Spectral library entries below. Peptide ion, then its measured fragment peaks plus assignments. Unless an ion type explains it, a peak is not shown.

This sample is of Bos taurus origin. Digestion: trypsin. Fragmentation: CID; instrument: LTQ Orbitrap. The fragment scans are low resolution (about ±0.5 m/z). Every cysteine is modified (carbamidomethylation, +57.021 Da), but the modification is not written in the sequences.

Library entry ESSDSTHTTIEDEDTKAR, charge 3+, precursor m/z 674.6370
moz: 238.26 | rel: 49.7 | label: y4++; moz: 246.24 | rel: 17.0 | label: y2; moz: 295.78 | rel: 27.8 | label: y5++; moz: 374.32 | rel: 29.5 | label: y3; moz: 417.83 | rel: 46.5 | label: y7++; moz: 475.26 | rel: 25.2 | label: y4
moz: 482.25 | rel: 22.5 | label: y8++; moz: 488.37 | rel: 17.2 | label: b5-H2O; moz: 535.54 | rel: 54.3 | label: y14+++; moz: 538.84 | rel: 20.1 | label: y9++; moz: 573.80 | rel: 35.7 | label: y15+++; moz: 590.36 | rel: 64.6 | label: y5
moz: 602.76 | rel: 61.3 | label: y16+++; moz: 631.84 | rel: 36.4 | label: y17+++; moz: 640.04 | rel: 65.7 | label: y11++; moz: 708.62 | rel: 100.0 | label: y12++; moz: 719.46 | rel: 36.8 | label: y6; moz: 758.90 | rel: 62.9 | label: y13++
moz: 802.84 | rel: 76.8 | label: y14++; moz: 834.57 | rel: 80.5 | label: y7; moz: 835.53 | rel: 23.9 | label: y7 M+1; moz: 860.03 | rel: 22.0 | label: y15++; moz: 903.65 | rel: 58.8 | label: y16++; moz: 946.87 | rel: 25.7 | label: y17++
moz: 963.56 | rel: 62.0 | label: y8; moz: 1041.44 | rel: 25.7 | label: b10-H2O
Confidence in the match: 0.99

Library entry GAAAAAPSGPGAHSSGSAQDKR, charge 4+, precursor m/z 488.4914
moz: 271.28 | rel: 5.1 | label: b4; moz: 303.37 | rel: 4.6 | label: y2; moz: 342.20 | rel: 6.4 | label: b5; moz: 413.17 | rel: 8.3 | label: b6; moz: 513.72 | rel: 100.0 | label: y16+++; moz: 537.64 | rel: 30.7 | label: y17+++
moz: 561.18 | rel: 19.0 | label: y18+++; moz: 584.86 | rel: 15.9 | label: y19+++; moz: 721.40 | rel: 3.1 | label: y15++; moz: 770.12 | rel: 13.4 | label: y16++
Confidence in the match: 0.99

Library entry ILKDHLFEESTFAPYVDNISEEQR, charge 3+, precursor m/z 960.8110
moz: 432.37 | rel: 7.3 | label: y3; moz: 561.32 | rel: 10.1 | label: y4; moz: 648.35 | rel: 30.4 | label: y5; moz: 675.49 | rel: 43.5 | label: y11++; moz: 710.84 | rel: 8.2 | label: y12++; moz: 731.30 | rel: 8.6 | label: b12++
moz: 757.63 | rel: 16.0 | label: b13-H2O++; moz: 766.62 | rel: 49.0 | label: b13++; moz: 875.30 | rel: 13.0 | label: y7; moz: 896.61 | rel: 9.9 | label: b15++; moz: 990.63 | rel: 20.2 | label: y8; moz: 991.70 | rel: 9.5 | label: y8 M+1
moz: 1003.53 | rel: 7.5 | label: b17++; moz: 1089.84 | rel: 9.2 | label: y9; moz: 1117.32 | rel: 31.5 | label: b19++; moz: 1152.06 | rel: 8.7 | label: b20-H2O++ or b20-NH3++; moz: 1160.74 | rel: 8.0 | label: b20++; moz: 1197.17 | rel: 6.3 | label: y20-H2O++
moz: 1327.77 | rel: 4.0 | label: y22++; moz: 1349.77 | rel: 100.0 | label: y11; moz: 1350.79 | rel: 20.2 | label: y11 M+1; moz: 1420.62 | rel: 18.2 | label: y12; moz: 1460.78 | rel: 8.5 | label: b12; moz: 1461.94 | rel: 8.8 | label: b12 M+1
moz: 1531.85 | rel: 30.7 | label: b13; moz: 1532.86 | rel: 12.2 | label: b13 M+1
Confidence in the match: 0.99

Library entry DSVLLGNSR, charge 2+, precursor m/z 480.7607
moz: 174.97 | rel: 11.9 | label: y1 or a2; moz: 203.10 | rel: 16.4 | label: b2; moz: 370.87 | rel: 15.4 | label: y7-H2O++; moz: 376.34 | rel: 2.5 | label: y3; moz: 379.81 | rel: 30.9 | label: y7++; moz: 758.54 | rel: 100.0 | label: y7
moz: 759.67 | rel: 2.4 | label: y7 M+1; moz: 845.51 | rel: 52.4 | label: y8; moz: 846.65 | rel: 2.7 | label: y8 M+1
Confidence in the match: 0.85

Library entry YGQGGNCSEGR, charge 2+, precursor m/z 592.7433
moz: 221.13 | rel: 13.0 | label: b2; moz: 232.31 | rel: 35.8 | label: y2; moz: 349.38 | rel: 11.4 | label: b3; moz: 361.17 | rel: 13.2 | label: y3; moz: 448.32 | rel: 32.8 | label: y4; moz: 482.74 | rel: 16.2 | label: y9++
moz: 779.39 | rel: 63.6 | label: y7; moz: 836.42 | rel: 100.0 | label: y8; moz: 837.44 | rel: 33.4 | label: y8 M+1
Confidence in the match: 0.99